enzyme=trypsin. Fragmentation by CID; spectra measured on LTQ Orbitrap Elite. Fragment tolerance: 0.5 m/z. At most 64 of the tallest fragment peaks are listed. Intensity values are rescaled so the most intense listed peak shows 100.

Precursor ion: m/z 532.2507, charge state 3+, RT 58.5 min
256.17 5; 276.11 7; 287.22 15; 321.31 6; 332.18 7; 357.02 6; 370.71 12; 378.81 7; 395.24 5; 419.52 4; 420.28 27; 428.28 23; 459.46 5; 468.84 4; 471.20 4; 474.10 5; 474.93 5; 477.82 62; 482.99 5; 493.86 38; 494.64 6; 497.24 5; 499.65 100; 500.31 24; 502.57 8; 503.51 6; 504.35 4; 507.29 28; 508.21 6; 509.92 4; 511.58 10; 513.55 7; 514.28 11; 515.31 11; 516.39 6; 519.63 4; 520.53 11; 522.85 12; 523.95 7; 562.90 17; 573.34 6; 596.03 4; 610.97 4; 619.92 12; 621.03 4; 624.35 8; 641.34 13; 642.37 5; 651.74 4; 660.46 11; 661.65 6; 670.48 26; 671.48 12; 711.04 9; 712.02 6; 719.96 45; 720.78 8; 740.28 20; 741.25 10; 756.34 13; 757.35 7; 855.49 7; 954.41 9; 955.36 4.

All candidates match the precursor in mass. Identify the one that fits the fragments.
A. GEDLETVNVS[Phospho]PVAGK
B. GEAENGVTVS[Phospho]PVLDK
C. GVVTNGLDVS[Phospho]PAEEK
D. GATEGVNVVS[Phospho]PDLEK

C - GVVTNGLDVS[Phospho]PAEEK. Count of matched b and y ions: 1 for A, 3 for B, 18 for C and 3 for D.

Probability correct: 99%
Peak assignments: 256.17: b3 | 276.11: y2 | 287.22: y5++ | 370.71: y6++ | 378.81: b8++ | 420.28: y7++ | 428.28: b9++ | 471.20: b5 | 477.82: y8++ | 499.65: parent-H3PO4+++ | 511.58: b11-H3PO4++ or b10++ | 562.90: y10++ | 573.34: y5 | 619.92: y11++ | 641.34: b7 | 660.46: b13++ | 670.48: y12++ | 711.04: y13-H2O++ | 719.96: y13++ | 740.28: y6 | 741.25: y6 isotope | 756.34: b8 | 757.35: b8 isotope | 855.49: b9 | 954.41: y8 | 955.36: y8 isotope